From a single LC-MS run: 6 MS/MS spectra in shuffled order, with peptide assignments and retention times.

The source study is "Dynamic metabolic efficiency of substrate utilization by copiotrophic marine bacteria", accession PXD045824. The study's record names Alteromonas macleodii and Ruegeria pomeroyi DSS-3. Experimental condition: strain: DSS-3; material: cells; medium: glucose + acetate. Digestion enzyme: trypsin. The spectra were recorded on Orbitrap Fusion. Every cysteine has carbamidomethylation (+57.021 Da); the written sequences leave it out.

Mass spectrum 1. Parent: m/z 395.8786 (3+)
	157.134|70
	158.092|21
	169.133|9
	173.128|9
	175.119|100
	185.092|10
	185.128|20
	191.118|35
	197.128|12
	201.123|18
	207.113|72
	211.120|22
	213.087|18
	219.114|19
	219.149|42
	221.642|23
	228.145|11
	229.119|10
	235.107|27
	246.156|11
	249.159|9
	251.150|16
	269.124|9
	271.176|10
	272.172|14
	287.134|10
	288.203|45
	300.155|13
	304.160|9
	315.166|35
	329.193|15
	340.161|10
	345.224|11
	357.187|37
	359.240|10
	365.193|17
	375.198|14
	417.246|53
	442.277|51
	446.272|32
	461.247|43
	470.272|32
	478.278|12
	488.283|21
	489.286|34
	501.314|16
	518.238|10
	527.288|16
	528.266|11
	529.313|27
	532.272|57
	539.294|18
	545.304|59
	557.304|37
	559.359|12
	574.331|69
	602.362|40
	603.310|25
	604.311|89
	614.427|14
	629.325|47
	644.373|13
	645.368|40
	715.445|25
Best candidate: ARELSPDELR (0.99)
Assigned peaks:
158.092 → y1-NH3+
175.119 → y1+
211.120 → b2-NH3+
228.145 → b2+
271.176 → y2-NH3+
288.203 → y2+
315.166 → y5++
329.193 → a3+
340.161 → b3-NH3+
357.187 → b3+
417.246 → y3+
442.277 → a4+
470.272 → b4+
529.313 → a5+
532.272 → y4+
539.294 → b5-H2O+
557.304 → b5+
629.325 → y5+
RT (min): 49.7

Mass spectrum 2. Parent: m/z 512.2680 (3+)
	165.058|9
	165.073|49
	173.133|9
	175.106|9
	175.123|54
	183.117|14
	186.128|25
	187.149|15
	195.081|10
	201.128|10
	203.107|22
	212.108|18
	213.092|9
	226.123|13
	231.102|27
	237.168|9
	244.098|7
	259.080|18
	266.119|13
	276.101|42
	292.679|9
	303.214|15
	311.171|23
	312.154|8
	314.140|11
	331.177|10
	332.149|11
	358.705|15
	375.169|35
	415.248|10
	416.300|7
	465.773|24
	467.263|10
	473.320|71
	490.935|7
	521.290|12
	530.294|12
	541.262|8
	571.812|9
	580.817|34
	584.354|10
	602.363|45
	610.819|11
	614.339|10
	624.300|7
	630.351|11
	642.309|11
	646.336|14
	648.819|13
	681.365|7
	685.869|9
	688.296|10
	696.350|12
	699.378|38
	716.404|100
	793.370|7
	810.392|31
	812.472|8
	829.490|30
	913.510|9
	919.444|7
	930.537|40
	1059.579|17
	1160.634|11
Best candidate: M[Oxidation]QVTETLNEGLKR (0.99)
Assigned peaks:
276.101 → b2+
292.679 → y5-H2O++
303.214 → y2+
311.171 → b3-CH4SO+
358.705 → y6++
375.169 → b3+
415.248 → y7++
416.300 → y3+
465.773 → y8++
473.320 → y4+
490.935 → parent-CH4SO+++
521.290 → y9-H2O++
530.294 → y9++
541.262 → b5-CH4SO+
571.812 → y10-H2O++
580.817 → y10++
584.354 → y5-H2O+
602.363 → y5+
630.351 → y11++
642.309 → b6-CH4SO+
685.869 → y12-NH3++
688.296 → b6-H2O+
699.378 → y6-NH3+
716.404 → y6+
829.490 → y7+
913.510 → y8-NH3+
930.537 → y8+
1059.579 → y9+
1160.634 → y10+
RT (min): 57.0

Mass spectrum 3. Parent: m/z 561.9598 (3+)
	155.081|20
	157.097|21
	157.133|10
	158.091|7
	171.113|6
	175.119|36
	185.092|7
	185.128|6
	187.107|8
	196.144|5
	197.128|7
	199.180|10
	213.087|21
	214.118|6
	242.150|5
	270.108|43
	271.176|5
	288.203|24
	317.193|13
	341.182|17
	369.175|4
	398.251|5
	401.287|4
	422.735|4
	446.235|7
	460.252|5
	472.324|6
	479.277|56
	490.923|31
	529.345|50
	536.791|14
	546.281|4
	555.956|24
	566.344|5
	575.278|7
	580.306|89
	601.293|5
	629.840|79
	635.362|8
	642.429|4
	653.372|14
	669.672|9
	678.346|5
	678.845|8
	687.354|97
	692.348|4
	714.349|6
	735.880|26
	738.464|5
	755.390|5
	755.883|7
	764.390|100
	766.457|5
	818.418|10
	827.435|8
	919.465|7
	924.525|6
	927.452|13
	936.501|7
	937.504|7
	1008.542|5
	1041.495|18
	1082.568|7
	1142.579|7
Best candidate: GVGPDVSDILREEAAR (0.99)
Assigned peaks:
155.081 → int. GP
157.097 → b2+
158.091 → y1-NH3+
175.119 → y1+
185.092 → int. PD-CO
187.107 → int. VS
213.087 → int. PD
214.118 → b3+
270.108 → int. GPD
317.193 → y3+
369.175 → int. VGPD
422.735 → y7++
446.235 → y4+
479.277 → y8++
490.923 → y13+++
536.791 → y9++
555.956 → parent-H2O+++
575.278 → y5+
580.306 → y10++
629.840 → y11++
678.346 → y12-H2O++
678.845 → y12-NH3++
687.354 → y12++
714.349 → y6-NH3+
735.880 → y13++
755.883 → y14-NH3++
764.390 → y14++
827.435 → y7-NH3+
1142.579 → y10-NH3+
Another precursor seems to contribute: LLDRGEAGDNIGALLR (3+, m/z 561.64): y2+ 288.203, y3+ 401.287, y4+ 472.324, y5+ 529.345, y6+ 642.429, b9+ 927.452, b10+ 1041.495
RT (min): 92.6

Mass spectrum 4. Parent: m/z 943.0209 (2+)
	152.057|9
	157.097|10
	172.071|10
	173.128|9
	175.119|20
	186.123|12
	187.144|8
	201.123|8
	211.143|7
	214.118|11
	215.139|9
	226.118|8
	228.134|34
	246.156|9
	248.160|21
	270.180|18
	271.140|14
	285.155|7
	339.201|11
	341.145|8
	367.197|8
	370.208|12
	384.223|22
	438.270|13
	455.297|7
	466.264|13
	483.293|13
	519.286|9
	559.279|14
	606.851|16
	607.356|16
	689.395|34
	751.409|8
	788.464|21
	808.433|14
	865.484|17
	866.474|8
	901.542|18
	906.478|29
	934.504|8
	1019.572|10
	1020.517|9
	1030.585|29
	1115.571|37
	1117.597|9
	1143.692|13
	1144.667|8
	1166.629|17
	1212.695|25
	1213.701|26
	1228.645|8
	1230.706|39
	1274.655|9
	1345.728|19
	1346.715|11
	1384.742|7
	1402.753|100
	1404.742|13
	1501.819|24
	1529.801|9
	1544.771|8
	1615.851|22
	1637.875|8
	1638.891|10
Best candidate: GVINVGDSIEIVGIRDTK (0.99)
Assigned peaks:
157.097 → b2+
173.128 → int. SI-CO
186.123 → int. NV-CO
201.123 → int. SI
214.118 → int. NV
228.134 → int. IN
248.160 → y2+
270.180 → b3+
271.140 → int. NVG
367.197 → b4-NH3+
384.223 → b4+
455.297 → a5+
466.264 → b5-NH3+
483.293 → b5+
519.286 → y4+
606.851 → y11-H2O++
607.356 → y11-H2O++ isotope
689.395 → y6+
751.409 → y14++
788.464 → y7+
808.433 → y15++
901.542 → y8+
934.504 → parent-NH3++
1030.585 → y9+
1212.695 → y11-H2O+
1213.701 → y11-H2O+ isotope
1230.706 → y11+
1345.728 → y12+
1384.742 → y13-H2O+
1402.753 → y13+
1501.819 → y14+
1615.851 → y15+
1637.875 → b16+
1638.891 → b16+ isotope
Another precursor seems to contribute: QQTYSIFLPIHPETGR (2+, m/z 943.99): y1+ 175.119, y5+ 559.279, y8+ 906.478, y10+ 1166.629, y13+ 1529.801
RT (min): 100.5

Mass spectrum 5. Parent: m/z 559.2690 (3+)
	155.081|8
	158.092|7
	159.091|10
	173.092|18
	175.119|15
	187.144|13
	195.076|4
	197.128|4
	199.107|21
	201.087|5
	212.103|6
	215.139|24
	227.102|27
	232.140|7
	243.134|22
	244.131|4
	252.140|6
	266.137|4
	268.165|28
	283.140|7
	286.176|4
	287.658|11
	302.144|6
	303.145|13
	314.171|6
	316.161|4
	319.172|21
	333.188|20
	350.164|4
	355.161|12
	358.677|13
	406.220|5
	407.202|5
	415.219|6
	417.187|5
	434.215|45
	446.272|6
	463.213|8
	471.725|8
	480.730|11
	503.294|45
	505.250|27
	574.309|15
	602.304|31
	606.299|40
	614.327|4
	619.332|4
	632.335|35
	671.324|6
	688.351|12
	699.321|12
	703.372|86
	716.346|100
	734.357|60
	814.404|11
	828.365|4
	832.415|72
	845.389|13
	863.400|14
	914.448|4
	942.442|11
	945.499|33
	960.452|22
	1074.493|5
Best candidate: YRNPANPEQTWSGR (0.99)
Assigned peaks:
158.092 → y1-NH3+
159.091 → immonium W
175.119 → y1+
199.107 → int. PE-CO
212.103 → int. NP
227.102 → int. PE
232.140 → y2+
266.137 → b4++
283.140 → int. NPA
302.144 → y3-NH3+
303.145 → b2-NH3+
319.172 → y3+
350.164 → b6-NH3++
355.161 → int. PEQ
358.677 → b6++
406.220 → a3+
407.202 → b7++
417.187 → b3-NH3+
434.215 → b3+
463.213 → b8-NH3++
471.725 → b8++
480.730 → y8++
505.250 → y4+
574.309 → a5+
602.304 → b5+
606.299 → y5+
688.351 → a6+
699.321 → b6-NH3+
716.346 → b6+
734.357 → y6+
845.389 → y7-H2O+
863.400 → y7+
914.448 → a8+
942.442 → b8+
960.452 → y8+
1074.493 → y9+
RT (min): 55.0

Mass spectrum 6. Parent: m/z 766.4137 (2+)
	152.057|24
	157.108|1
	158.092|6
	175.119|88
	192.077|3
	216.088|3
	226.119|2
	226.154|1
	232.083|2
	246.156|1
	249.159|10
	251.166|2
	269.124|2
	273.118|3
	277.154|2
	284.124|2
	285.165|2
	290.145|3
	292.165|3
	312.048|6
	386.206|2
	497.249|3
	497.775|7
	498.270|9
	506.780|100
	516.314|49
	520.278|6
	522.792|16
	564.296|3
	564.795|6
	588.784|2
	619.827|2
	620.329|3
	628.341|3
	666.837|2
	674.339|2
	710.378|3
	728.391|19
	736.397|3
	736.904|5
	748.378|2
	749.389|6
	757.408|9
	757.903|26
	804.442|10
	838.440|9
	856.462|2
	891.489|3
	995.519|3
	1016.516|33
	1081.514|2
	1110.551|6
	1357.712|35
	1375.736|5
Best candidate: IYKDQRPDLLDR (0.99)
Assigned peaks:
157.108 → y1-H2O+
158.092 → y1-NH3+
175.119 → y1+
249.159 → a2+
273.118 → y2-NH3+
277.154 → b2+
285.165 → int. QR
290.145 → y2+
292.165 → int. YK
386.206 → y3-NH3+
497.249 → int. DQRP
497.775 → y8-H2O++
498.270 → y8-NH3++
506.780 → y8++
516.314 → y4+
520.278 → b4+
564.296 → y9++
619.827 → y10-NH3++
628.341 → y10++
710.378 → y6-H2O+
728.391 → y6+
757.408 → parent-H2O++
757.903 → parent-NH3++
804.442 → b6+
995.519 → y8-NH3+
1016.516 → b8+
1110.551 → y9-NH3+
1357.712 → b11+
RT (min): 53.5